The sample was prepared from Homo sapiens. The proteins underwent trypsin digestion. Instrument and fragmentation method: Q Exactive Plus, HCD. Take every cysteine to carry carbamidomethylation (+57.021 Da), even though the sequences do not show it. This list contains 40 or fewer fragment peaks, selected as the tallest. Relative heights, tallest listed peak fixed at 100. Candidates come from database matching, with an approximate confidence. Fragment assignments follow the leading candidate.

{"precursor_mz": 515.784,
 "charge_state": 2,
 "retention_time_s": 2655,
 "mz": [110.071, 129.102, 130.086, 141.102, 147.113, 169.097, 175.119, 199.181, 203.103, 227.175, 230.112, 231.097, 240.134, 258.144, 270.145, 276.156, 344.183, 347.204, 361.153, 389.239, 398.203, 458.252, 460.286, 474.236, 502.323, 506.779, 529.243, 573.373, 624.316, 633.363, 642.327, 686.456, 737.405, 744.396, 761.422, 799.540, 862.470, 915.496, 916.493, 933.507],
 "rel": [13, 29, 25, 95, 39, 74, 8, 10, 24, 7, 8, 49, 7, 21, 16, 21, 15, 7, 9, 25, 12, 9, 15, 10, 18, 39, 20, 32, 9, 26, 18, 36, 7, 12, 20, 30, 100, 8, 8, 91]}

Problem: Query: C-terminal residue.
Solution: Residue: lysine (K).

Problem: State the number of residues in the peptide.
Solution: 9 amino acid residues.

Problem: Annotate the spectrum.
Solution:
147.113	y(1) +K
276.156	y(2) +E
389.239	y(3) +L
502.323	y(4) +L
633.363	y(5) +M
761.422	y(6) +Q
862.470	y(7) +T
933.507	y(8) +A
169.097	b(2) +PA
270.145	b(3) +T
398.203	b(4) +Q
529.243	b(5) +M
642.327	b(6) +L
129.102	y(1)-H2O
130.086	y(1)-NH3
258.144	y(2)-H2O
744.396	y(6)-NH3
915.496	y(8)-H2O
458.252	y(8)-H2O^2
624.316	b(6)-H2O
737.405	b(7)-H2O
141.102	a(2)
506.779	prec-H2O^2
199.181	internal LL-CO
227.175	internal LL
230.112	internal TQ
361.153	internal TQM
474.236	internal TQML
916.493	y(8)-H2O isotope

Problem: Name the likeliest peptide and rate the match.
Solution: PATQMLLEK 99%

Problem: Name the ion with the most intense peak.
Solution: m/z 862.470 corresponds to y(7), i.e. the last 7 residues (TQMLLEK), charge 1+.

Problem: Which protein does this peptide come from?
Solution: STE20-related kinase adapter protein alpha (STRADA, Q7RTN6), residues 283 to 291.

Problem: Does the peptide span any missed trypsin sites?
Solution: Zero missed sites.

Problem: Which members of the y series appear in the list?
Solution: y1, y2, y3, y4, y5, y6, y7 and y8.